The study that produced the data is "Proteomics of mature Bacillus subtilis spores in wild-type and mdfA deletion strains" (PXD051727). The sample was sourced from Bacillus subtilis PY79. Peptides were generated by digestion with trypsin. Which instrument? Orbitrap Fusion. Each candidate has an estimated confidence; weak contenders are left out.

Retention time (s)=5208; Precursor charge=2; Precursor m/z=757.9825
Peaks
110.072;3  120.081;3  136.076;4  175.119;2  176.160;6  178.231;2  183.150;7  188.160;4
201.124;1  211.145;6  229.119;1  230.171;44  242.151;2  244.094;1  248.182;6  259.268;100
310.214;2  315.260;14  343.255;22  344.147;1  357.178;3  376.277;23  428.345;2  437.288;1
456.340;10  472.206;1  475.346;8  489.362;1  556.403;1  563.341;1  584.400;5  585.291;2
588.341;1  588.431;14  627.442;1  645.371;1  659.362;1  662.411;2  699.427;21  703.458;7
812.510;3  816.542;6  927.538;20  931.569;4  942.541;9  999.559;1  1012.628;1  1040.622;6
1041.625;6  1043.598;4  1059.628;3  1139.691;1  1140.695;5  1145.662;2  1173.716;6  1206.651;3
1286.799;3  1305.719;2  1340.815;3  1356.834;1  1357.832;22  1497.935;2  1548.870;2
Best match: [+229.1629]-LLQDIDLVK[+229.1629]
Reliability: high
Mods: a TMT 6/10/11-plex tag on the N-terminus and a TMT 6/10/11-plex tag on K9 | Monoisotopic mass: 1513.9485 Da | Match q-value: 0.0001 | Protein: DNA-directed RNA polymerase subunit beta' (rpoC, P37871) | Protein positions: 178-186 | Organism: Bacillus subtilis
Peak identities: [(230.171, "intact tag"), (315.260, "a(1)"), (343.255, "b(1)"), (344.147, "int(DID)"), (357.178, "int(LQD)"), (376.277, "y(1)"), (428.345, "a(2)"), (456.340, "b(2)"), (472.206, "int(QDID)"), (475.346, "y(2)"), (556.403, "a(3)"), (584.400, "b(3)"), (588.431, "y(3)"), (699.427, "b(4)"), (703.458, "y(4)"), (812.510, "b(5)"), (816.542, "y(5)"), (927.538, "b(6)"), (931.569, "y(6)"), (1012.628, "a(7)"), (1040.622, "b(7)"), (1041.625, "y(7)-18"), (1059.628, "y(7)"), (1139.691, "b(8)")]